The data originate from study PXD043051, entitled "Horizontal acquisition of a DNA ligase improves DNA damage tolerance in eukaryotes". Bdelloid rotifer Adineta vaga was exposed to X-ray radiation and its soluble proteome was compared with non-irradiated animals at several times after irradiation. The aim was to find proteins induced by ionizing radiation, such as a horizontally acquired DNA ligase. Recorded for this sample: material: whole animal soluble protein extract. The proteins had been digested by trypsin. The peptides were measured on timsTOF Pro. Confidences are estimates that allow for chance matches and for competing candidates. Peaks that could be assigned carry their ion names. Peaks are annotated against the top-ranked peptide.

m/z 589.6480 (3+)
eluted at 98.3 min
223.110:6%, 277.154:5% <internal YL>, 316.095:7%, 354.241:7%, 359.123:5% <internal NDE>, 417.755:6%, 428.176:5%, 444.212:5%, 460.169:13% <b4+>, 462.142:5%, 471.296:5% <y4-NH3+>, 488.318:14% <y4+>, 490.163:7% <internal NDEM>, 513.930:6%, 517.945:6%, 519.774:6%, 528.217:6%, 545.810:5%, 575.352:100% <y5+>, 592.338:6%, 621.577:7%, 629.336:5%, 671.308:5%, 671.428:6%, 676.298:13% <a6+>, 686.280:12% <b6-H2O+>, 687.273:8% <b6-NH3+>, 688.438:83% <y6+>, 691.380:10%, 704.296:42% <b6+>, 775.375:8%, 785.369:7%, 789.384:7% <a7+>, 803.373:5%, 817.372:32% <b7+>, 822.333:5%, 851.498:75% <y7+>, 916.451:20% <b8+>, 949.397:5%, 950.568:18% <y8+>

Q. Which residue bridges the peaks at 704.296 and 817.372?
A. Measured gap 113.076 versus residue mass 113.084: a match to leucine or isoleucine (L/I).

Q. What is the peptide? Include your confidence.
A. TNDEMLLVYLSSLIR - 99%

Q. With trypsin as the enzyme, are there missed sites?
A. No site was missed.

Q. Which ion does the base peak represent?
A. Ion y5+ is the peak at m/z 575.352: the last 5 residues (SSLIR), charge 1+.

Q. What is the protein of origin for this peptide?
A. 26S proteasome non-ATPase regulatory subunit 7 (EDS130_LOCUS15780, A0A814I517, Adineta ricciae), residues 287 to 301; it is shared, with other genes numbering 14.